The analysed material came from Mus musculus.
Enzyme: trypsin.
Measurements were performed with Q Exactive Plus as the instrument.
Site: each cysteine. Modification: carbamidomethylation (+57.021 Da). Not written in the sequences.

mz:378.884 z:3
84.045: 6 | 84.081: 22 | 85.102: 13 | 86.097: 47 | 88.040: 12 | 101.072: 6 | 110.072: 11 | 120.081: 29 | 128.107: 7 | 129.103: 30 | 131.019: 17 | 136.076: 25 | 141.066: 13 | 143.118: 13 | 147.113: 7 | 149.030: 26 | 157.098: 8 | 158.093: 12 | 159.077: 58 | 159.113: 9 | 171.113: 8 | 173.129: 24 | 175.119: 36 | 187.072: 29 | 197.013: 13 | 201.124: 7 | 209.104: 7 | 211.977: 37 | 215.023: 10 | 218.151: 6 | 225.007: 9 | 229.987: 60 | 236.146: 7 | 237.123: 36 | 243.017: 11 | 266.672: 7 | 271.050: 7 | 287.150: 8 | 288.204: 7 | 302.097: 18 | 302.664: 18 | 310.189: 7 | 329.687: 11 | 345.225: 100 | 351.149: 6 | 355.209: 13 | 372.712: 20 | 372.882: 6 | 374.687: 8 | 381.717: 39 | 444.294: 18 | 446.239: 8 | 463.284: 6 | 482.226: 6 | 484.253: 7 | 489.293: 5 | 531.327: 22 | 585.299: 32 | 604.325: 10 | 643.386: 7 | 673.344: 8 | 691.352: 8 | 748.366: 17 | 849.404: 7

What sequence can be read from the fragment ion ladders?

The precursor sits at m/z 378.884 with charge 3+, so the neutral mass is 1133.630 Da.

y-ion ladder, read starting at the C-terminus, from H2O plus a proton (19.018):
y1 175.119: +156.101 = R
y2 288.204: +113.085 = L/I
y3 345.225: +57.021 = G
y4 444.294: +99.069 = V
y5 531.327: +87.033 = S
Last y ion to whole peptide (MH+): 603.31 = unidentified residues

In the b series, reading runs from the N-terminus and begins at a proton (1.007):
b? 489.293: +488.286 = unidentified residues
b? 604.325: +115.032 = D
b? 691.352: +87.027 = S

So far the sequence reads [488.286 Da]DSVGLR, with masses in place of the unread parts. I and L are not distinguished.

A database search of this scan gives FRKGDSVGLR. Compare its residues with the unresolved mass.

488.286 Da is FRKG, whose residues add up to 488.286.
Calculated mass 1133.631 Da; observed 1133.630 Da.

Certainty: 99%
Matched peaks: 175.119 [y1], 288.204 [y2], 345.225 [y3], 444.294 [y4], 531.327 [y5], 489.293 [b4], 604.325 [b5], 302.664 [b5²⁺], 691.352 [b6], 158.093 [y1-NH3], 287.150 [b2-NH3], 236.146 [b4-H2O²⁺], 673.344 [b6-H2O], 372.882 [parent-H2O³⁺], 84.081 [immonium K-NH3], 86.097 [immonium L/I], 88.040 [immonium D], 120.081 [immonium F]
Probable co-eluting peptide: DAVTYTEHAK/3 at m/z 378.85, with 147.113 [y1], 187.072 [b2], 218.151 [y2], 355.209 [y3], 484.253 [y4], 585.299 [y5], 748.366 [y6]